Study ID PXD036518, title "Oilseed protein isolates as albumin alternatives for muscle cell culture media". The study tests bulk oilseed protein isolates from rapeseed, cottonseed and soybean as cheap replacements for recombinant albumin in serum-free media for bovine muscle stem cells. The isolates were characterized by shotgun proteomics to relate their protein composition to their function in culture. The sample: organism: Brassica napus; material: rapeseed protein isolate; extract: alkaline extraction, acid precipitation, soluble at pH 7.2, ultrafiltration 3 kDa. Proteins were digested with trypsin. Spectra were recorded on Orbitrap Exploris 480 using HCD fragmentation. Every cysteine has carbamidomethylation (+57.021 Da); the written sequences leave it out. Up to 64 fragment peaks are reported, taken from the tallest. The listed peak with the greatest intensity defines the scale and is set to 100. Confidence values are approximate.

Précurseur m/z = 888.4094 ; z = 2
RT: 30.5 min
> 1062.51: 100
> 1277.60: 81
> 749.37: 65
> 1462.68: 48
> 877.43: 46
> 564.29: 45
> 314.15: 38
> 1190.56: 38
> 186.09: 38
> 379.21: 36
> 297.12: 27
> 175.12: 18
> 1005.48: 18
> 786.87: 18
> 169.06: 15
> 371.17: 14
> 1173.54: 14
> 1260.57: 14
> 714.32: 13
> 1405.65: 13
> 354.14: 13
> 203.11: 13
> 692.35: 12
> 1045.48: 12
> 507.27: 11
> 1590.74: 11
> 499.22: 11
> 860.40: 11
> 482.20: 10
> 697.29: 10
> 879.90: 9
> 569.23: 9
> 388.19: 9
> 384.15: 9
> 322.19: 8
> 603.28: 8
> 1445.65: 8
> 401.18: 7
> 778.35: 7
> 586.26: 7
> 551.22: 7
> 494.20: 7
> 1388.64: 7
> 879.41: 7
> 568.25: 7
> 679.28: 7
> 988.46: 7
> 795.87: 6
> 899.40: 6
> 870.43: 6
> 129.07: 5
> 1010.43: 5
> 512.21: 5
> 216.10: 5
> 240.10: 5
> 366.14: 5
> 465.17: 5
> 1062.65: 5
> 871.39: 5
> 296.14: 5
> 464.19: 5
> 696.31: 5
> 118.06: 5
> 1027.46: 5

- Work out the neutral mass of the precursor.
  Mass (neutral) 1774.804 Da, computed as (m/z − 1.00728) × 2.

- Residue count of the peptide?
  It contains 17 residues.

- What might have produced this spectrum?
  GQQGQSQGQQGQGQGFR (0.99)

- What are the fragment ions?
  [(1062.51, "y10"), (1277.60, "y12"), (749.37, "y7"), (1462.68, "y14"), (877.43, "y8"), (564.29, "y5"), (314.15, "b3"), (1190.56, "y11"), (186.09, "b2"), (379.21, "y3"), (297.12, "b3-NH3"), (175.12, "y1"), (1005.48, "y9"), (786.87, "y15-H2O 2+"), (169.06, "b2-NH3"), (371.17, "b4"), (1173.54, "y11-NH3"), (1260.57, "y12-NH3"), (714.32, "b7"), (1405.65, "y13"), (354.14, "b4-NH3"), (692.35, "y6"), (1045.48, "y10-NH3"), (507.27, "y4"), (1590.74, "y15"), (499.22, "b5"), (860.40, "y8-NH3"), (482.20, "b5-NH3"), (697.29, "b7-NH3"), (879.90, "precursor-NH3 2+"), (569.23, "b6-NH3"), (322.19, "y2"), (1445.65, "y14-NH3"), (401.18, "internal-QGQS"), (586.26, "b6"), (879.41, "precursor-H2O 2+"), (568.25, "b6-H2O"), (988.46, "y9-NH3"), (795.87, "y15 2+"), (899.40, "b9"), (1010.43, "b10-NH3"), (216.10, "internal-QS"), (296.14, "b3-H2O"), (696.31, "b7-H2O"), (1027.46, "b10")]